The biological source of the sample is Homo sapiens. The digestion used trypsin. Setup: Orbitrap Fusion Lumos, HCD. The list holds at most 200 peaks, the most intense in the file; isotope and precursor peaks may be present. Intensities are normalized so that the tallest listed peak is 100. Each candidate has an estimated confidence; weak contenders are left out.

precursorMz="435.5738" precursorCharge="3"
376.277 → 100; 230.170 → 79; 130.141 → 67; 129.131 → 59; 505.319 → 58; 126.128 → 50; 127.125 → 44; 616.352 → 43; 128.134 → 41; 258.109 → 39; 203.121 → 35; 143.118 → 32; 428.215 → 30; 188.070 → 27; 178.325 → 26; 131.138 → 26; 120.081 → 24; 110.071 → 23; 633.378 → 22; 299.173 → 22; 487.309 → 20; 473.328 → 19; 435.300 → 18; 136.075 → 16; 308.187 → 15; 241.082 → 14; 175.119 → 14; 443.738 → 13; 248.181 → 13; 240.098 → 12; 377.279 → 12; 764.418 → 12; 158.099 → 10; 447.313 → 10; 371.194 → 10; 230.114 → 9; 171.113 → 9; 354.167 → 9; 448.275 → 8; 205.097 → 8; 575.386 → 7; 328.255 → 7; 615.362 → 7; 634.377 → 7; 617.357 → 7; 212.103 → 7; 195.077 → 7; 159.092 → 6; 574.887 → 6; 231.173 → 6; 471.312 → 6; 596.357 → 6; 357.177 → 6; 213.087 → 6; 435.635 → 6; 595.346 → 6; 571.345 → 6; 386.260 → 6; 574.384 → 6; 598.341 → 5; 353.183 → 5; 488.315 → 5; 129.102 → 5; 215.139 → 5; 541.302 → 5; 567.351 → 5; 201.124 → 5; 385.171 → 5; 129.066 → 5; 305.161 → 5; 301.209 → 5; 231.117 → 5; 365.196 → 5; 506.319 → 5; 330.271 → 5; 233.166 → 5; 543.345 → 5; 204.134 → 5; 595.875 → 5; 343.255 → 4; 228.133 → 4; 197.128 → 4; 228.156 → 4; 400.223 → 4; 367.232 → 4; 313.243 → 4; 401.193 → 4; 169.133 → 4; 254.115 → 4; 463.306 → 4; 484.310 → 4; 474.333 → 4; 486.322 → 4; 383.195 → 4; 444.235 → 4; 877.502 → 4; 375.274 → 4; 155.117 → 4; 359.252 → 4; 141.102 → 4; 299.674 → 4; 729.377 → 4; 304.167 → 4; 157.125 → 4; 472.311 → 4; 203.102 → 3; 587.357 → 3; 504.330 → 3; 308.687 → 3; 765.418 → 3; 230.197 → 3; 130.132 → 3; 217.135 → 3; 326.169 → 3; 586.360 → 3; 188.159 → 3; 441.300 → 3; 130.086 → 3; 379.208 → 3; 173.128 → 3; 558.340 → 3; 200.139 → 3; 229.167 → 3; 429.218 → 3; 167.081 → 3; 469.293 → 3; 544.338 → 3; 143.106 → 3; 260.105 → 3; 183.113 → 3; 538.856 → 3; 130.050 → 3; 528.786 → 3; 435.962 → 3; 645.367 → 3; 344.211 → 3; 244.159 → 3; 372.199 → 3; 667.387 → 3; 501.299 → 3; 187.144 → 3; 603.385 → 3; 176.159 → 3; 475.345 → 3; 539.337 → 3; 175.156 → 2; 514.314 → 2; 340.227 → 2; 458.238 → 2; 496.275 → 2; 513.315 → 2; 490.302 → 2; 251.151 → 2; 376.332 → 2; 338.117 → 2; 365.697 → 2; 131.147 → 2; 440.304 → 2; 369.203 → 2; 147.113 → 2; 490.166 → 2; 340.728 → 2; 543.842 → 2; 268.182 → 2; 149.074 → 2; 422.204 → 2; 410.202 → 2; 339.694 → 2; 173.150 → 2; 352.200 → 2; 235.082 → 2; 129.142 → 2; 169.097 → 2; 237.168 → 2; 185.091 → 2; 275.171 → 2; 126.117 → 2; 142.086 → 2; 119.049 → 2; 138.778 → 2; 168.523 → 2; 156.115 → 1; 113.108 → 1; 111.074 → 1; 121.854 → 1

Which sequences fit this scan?
AVQEIMQEK[+229.1629]
Probability correct: 99%
Lower-ranked matches: -

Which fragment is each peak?
mz,ion
126.117,reporter
126.128,reporter
127.125,reporter
128.134,reporter
129.131,reporter
129.142,reporter
130.132,reporter
130.141,reporter
131.138,reporter
131.147,reporter
143.118,a2
171.113,b2
230.170,whole tag
231.173,whole tag 13C
244.159,y2-H2O²⁺
299.173,b3
308.187,y3-H2O²⁺
308.687,y3-H2O²⁺ 13C
353.183,int. QEI-H2O
357.177,int. VQE
359.252,y1-NH3
371.194,int. QEI
372.199,int. QEI 13C
376.277,y1
377.279,y1 13C
410.202,b4-H2O
428.215,b4
429.218,b4 13C
487.309,y2-H2O
488.315,y2-H2O 13C
505.319,y2
506.319,y2 13C
541.302,b5
615.362,y3-H2O
616.352,y3-NH3
617.357,y3-NH3 13C
633.378,y3
634.377,y3 13C
764.418,y4
765.418,y4 13C
877.502,y5

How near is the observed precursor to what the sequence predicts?
Error in ppm: -1.0 (calculated m/z 435.5742).

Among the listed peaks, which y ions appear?
y1, y2, y3, y4 and y5.

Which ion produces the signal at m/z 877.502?
The ion observed at m/z 877.502 is y5. It represents the last 5 residues (IMQEK), charge 1+.

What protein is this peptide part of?
Trifunctional purine biosynthetic protein adenosine-3 (GART, P22102), residues 170 to 178.